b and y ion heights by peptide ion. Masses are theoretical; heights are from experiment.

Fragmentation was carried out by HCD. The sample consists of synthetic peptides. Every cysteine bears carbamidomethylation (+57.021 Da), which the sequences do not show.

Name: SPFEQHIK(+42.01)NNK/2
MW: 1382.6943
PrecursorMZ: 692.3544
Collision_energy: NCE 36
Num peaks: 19
147.11 46 y1
185.09 66 b2
261.16 27 y2
332.16 39 b3
375.20 39 y3
461.20 25 b4
545.30 100 y4
589.26 6 b5
600.31 8 y9++
648.84 27 y10++
658.39 40 y5
726.32 37 b6
795.45 62 y6
839.40 23 b7
923.51 9 y7
1009.51 9 b8
1052.55 21 y8
1199.62 28 y9
1237.60 7 b10

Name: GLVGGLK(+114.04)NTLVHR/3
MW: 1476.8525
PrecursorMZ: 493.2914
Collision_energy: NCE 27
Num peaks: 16
171.11 21 b2
175.12 7 y1
270.18 5 b3
312.18 13 y2
327.20 2 b4
370.21 1 y6++
411.25 17 y3
491.28 9 y7++
524.33 7 y4
547.83 10 y8++
576.34 20 y9++
604.85 100 y10++
625.38 5 y5
654.38 64 y11++
739.42 9 y6
981.56 2 y7

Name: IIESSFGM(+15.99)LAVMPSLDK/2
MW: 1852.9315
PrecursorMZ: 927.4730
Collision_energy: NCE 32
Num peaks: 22
147.11 3 y1
227.18 31 b2
262.14 13 y2
356.22 10 b3
375.22 7 y3
443.25 2 b4
462.26 8 y4
559.31 100 y5
690.35 44 y6
734.37 2 b7
789.42 17 y7
860.45 22 y8
881.41 3 b8
973.54 14 y9
1065.53 2 b10
1120.57 3 y10
1164.60 1 b11
1177.60 13 y11
1324.66 6 y12
1411.70 4 y13
1498.73 3 y14
1627.77 4 y15

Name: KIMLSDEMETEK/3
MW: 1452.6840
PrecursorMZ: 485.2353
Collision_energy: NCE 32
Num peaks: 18
147.11 58 y1
242.19 10 b2
276.16 28 y2
287.18 4 b5++
319.15 10 y5++
373.23 42 b3
377.20 77 y3
409.21 3 b7++
486.31 41 b4
506.25 100 y4
573.34 10 b5
637.29 100 y5
688.37 51 b6
766.33 32 y6
817.41 32 b7
881.36 21 y7
948.45 4 b8
968.39 10 y8

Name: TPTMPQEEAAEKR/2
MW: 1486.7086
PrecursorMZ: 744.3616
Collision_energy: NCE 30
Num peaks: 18
175.12 6 y1
199.11 12 b2
300.16 17 b3
303.21 9 y2
431.20 14 b4
432.26 1 y3
503.29 2 y4
529.27 34 y9++
574.33 4 y5
594.79 10 y10++
645.31 5 y11++
693.84 16 y12++
703.37 5 y6
832.42 5 y7
960.47 4 y8
1057.53 100 y9
1188.57 7 y10
1289.62 10 y11

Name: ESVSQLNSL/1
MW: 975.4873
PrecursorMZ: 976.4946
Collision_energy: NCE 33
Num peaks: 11
217.08 62 b2
219.13 32 y2
316.15 100 b3
333.18 24 y3
403.18 50 b4
446.26 10 y4
531.24 54 b5
574.32 4 y5
644.33 60 b6
758.37 6 b7
845.40 4 b8

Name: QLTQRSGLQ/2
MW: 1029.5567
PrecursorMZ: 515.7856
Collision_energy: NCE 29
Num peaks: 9
147.08 73 y1
242.15 14 b2
260.16 9 y2
395.21 13 y7++
560.32 18 y5
688.37 26 y6
771.41 10 b7
789.42 100 y7
884.49 14 b8

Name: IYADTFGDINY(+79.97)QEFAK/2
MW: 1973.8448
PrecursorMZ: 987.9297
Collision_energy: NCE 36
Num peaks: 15
147.11 29 y1
218.15 28 y2
277.15 100 b2
348.19 17 b3
365.22 36 y3
463.22 5 b4
494.26 33 y4
622.32 28 y5
768.36 5 b7
865.35 35 y6
979.39 52 y7
1092.48 31 y8
1207.50 8 y9
1264.52 41 y10
1411.59 7 y11